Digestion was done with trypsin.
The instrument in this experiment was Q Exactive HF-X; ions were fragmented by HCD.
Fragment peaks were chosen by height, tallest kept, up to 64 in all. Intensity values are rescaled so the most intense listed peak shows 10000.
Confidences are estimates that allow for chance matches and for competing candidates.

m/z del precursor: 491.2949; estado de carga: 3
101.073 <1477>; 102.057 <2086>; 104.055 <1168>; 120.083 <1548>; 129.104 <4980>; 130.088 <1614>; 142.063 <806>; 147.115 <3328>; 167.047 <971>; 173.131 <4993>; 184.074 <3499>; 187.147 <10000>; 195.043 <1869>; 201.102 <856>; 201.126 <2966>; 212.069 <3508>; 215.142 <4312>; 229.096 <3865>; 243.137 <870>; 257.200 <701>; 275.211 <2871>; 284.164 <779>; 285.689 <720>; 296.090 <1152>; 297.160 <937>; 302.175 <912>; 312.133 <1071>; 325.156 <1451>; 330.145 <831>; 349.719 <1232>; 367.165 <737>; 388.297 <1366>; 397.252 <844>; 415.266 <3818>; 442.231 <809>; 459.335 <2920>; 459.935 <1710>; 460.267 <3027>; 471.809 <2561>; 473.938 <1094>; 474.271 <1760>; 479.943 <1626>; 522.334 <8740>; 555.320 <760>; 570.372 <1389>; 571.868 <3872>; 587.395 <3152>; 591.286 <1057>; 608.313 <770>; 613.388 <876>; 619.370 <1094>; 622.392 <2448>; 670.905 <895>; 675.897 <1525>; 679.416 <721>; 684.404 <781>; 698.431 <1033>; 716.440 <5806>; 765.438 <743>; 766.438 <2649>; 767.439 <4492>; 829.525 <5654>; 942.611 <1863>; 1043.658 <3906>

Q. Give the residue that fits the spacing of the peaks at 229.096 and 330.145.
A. A residue mass of 101.048, that of threonine (T), matches the observed gap of 101.049.

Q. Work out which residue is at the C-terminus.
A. K = lysine.

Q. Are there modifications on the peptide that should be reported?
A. None.

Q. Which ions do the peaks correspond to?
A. 147.115 = y1 +K, 275.211 = y2 +K, 388.297 = y3 +I, 459.335 = y4 +A, 587.395 = y5 +Q, 716.440 = y6 +E, 829.525 = y7 +L, 415.266 = y7++, 942.611 = y8 +L, 471.809 = y8++, 1043.658 = y9 +T, 522.334 = y9++, 571.868 = y10++ +V, 622.392 = y11++ +T, 679.416 = y12++ +N, 229.096 = b2 +NN, 330.145 = b3 +T, 129.104 = y1-H2O, 130.088 = y1-NH3, 257.200 = y2-H2O, 570.372 = y5-NH3, 285.689 = y5-NH3++, 698.431 = y6-H2O, 349.719 = y6-H2O++, 613.388 = y11-H2O++, 670.905 = y12-NH3++, 212.069 = b2-NH3, 312.133 = b3-H2O, 201.102 = a2, 173.131 = internal TV-CO, 187.147 = internal TL-CO, 201.126 = internal TV, 215.142 = internal TL, 243.137 = internal LE, 284.164 = internal TVT-H2O, 302.175 = internal TVT, 101.073 = immonium Q, 102.057 = immonium E

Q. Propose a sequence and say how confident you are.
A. NNTVTLLEQAIKK, 0.99